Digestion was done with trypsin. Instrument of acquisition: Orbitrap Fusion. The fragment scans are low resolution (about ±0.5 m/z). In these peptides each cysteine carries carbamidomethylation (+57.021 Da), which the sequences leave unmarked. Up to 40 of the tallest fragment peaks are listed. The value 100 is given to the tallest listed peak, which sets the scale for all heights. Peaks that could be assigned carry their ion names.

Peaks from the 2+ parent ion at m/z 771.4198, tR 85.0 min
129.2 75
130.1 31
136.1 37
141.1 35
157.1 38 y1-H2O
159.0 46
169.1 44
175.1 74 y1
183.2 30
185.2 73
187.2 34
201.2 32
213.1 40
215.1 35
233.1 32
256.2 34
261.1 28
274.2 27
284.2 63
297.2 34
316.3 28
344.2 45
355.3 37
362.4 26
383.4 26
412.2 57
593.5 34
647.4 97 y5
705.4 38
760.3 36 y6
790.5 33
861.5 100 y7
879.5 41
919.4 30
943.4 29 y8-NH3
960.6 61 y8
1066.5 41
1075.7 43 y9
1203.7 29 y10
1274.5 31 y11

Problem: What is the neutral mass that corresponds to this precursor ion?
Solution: 1540.825 Da [(m/z − 1.00728) × 2].

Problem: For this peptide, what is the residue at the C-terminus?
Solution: Arginine, R.

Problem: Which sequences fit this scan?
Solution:
1. AVPAQDVTLPFIDR (almost certain, 99%)

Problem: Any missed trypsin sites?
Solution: Missed sites: 0.

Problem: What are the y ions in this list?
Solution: y1, y5, y6, y7, y8, y9, y10 and y11.

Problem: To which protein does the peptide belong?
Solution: Alpha/beta hydrolase fold (MSMEG_0460, A0QPN5), residues 192 to 205 (not unique: other genes encoding it, 1).